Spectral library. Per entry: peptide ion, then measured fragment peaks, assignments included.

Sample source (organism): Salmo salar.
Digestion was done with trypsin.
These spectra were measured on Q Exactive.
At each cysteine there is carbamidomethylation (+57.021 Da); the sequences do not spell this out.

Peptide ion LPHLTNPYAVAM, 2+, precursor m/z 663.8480
150.058: I = 79 [y1] / 171.113: I = 23 [internal-AV] / 201.123: I = 34
221.095: I = 67 [y2] / 233.128: I = 26 / 235.120: I = 26 [internal-PH]
251.150: I = 15 [internal-HL] / 330.677: I = 12 / 332.161: I = 18 [internal-PYA]
348.202: I = 19 [b3] / 387.219: I = 45 [b7++] / 398.210: I = 11
454.753: I = 49 / 461.285: I = 11 [b4] / 466.242: I = 20 [internal-HLTN]
468.751: I = 21 [b8++] / 504.268: I = 20 [b9++] / 545.279: I = 12
562.336: I = 6 [b5] / 563.292: I = 39 [internal-PHLTN] / 593.297: I = 6
641.341: I = 6 / 658.370: I = 12 [b6-H2O] / 660.350: I = 13 [internal-PHLTNP]
676.377: I = 60 [b6] / 707.320: I = 6 / 708.320: I = 10
747.414: I = 14 / 797.388: I = 10 / 820.407: I = 12
821.408: I = 25 / 846.483: I = 7 / 894.450: I = 25
934.494: I = 11 / 936.490: I = 20 [b8] / 979.539: I = 12 [a9]
989.523: I = 9 [b9-H2O] / 990.506: I = 12 [b9-NH3] / 1007.531: I = 100 [b9]
1106.592: I = 12 [b10]
Reliability: confident, 99%

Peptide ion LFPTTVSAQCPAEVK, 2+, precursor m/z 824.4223
178.053: I = 62 / 233.164: I = 45 [a2] / 240.134: I = 60
244.165: I = 44 / 251.102: I = 78 / 279.098: I = 56
282.145: I = 53 / 372.177: I = 15 / 373.172: I = 23
391.179: I = 14 / 392.181: I = 16 / 397.206: I = 18 [internal-PAEV]
415.229: I = 34 / 504.267: I = 16 / 522.195: I = 20
541.738: I = 17 / 543.313: I = 65 [y5] / 650.263: I = 8
651.335: I = 16 / 656.374: I = 27 / 659.252: I = 28
703.344: I = 30 [y6] / 744.336: I = 9 / 772.341: I = 17
785.418: I = 26 / 815.371: I = 17 / 831.404: I = 19 [y7]
858.393: I = 8 / 866.897: I = 56 / 902.436: I = 29 [y8]
914.454: I = 52 / 961.456: I = 38 / 962.474: I = 41
989.471: I = 100 [y9] / 1027.537: I = 18 / 1088.539: I = 35 [y10]
1189.586: I = 44 [y11] / 1290.652: I = 16 / 1305.637: I = 80
1387.682: I = 33 [y13]
Reliability: confident, 99%